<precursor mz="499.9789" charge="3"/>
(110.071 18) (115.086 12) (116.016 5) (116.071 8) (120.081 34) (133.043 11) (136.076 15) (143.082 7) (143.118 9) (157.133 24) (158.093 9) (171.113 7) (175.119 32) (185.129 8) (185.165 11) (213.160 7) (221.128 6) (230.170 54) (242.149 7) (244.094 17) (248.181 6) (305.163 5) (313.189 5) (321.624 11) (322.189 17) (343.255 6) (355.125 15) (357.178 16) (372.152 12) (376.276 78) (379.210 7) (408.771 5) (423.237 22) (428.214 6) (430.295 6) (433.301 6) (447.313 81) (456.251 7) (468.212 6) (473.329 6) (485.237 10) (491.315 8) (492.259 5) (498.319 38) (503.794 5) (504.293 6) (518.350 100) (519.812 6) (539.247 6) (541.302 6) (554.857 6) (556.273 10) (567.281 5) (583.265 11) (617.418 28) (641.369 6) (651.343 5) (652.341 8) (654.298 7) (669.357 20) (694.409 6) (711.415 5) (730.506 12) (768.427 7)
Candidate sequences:
1. ALQDQLVLVAAK[TMT6plex], probability 99%
Precursor error: +1.3 ppm | Matched intensity: 59% | Cleavages seen: 10 of 11 | Source protein: Angiotensinogen (AGT, P01019) | Residues: 74-85 | Taxon: Homo sapiens | Neutral mass: 1496.915 Da | Order taken from the database: A1-L2
Fragment matches: [(115.09, "int AA-CO"), (143.08, "int AA"), (143.12, "int VA-CO"), (157.13, "a2"), (171.11, "int VA"), (185.13, "b2"), (185.17, "int LV-CO"), (213.16, "int LV"), (230.17, "tag ion"), (242.15, "int LQ"), (244.09, "int QD"), (313.19, "b3"), (357.18, "int LQD"), (372.15, "int QDQ"), (376.28, "y1"), (428.21, "b4"), (447.31, "y2"), (485.24, "int LQDQ"), (518.35, "y3"), (539.25, "b5-NH3"), (556.27, "b5"), (617.42, "y4"), (651.34, "b6-H2O"), (669.36, "b6"), (730.51, "y5"), (768.43, "b7")]

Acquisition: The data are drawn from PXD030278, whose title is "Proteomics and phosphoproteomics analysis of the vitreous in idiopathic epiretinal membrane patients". Source organism: Homo sapiens. The sample: material: vitreous humor. Proteolysis: trypsin. How were the spectra acquired? On Orbitrap Exploris 480, using HCD.